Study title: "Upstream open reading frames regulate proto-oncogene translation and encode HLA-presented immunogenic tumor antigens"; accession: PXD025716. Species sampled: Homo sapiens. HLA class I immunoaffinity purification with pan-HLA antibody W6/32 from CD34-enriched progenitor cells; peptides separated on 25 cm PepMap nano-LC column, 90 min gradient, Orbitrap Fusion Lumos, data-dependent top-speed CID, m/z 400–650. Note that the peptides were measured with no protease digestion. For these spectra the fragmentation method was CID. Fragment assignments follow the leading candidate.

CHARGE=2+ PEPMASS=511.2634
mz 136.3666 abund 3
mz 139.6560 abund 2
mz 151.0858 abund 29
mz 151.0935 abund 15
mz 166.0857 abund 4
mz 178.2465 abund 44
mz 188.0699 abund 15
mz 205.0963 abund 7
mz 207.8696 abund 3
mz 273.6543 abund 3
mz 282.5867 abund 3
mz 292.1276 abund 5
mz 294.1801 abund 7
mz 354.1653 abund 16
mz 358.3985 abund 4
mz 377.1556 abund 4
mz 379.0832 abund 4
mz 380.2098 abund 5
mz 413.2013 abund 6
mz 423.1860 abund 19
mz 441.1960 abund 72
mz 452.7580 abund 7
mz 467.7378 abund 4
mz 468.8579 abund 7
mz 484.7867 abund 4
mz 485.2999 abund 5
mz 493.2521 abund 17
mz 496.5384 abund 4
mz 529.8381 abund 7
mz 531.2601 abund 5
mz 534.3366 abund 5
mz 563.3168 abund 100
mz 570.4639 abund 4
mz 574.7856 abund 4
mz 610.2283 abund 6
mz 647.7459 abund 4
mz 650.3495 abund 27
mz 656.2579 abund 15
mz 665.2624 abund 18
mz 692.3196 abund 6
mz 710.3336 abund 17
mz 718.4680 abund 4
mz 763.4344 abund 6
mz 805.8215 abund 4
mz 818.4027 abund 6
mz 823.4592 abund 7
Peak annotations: 166.0857 y1 +F | 294.1801 y2 +K | 563.3168 y5 +PTA | 650.3495 y6 +S | 763.4344 y7 +L | 354.1653 b3-H2O | 441.1960 b4-H2O | 710.3336 b7-H2O
Sequences that fit:
* EELSPTAKF (very high, 99%)
Chemical formula: C46H72N10O16
Calculated mass: 1020.5128 Da
Error: -0.5 ppm
Explained intensity: 44%
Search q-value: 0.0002
Species: Homo sapiens
Observed mass: 1020.512 Da
Order taken from the database: P5-A7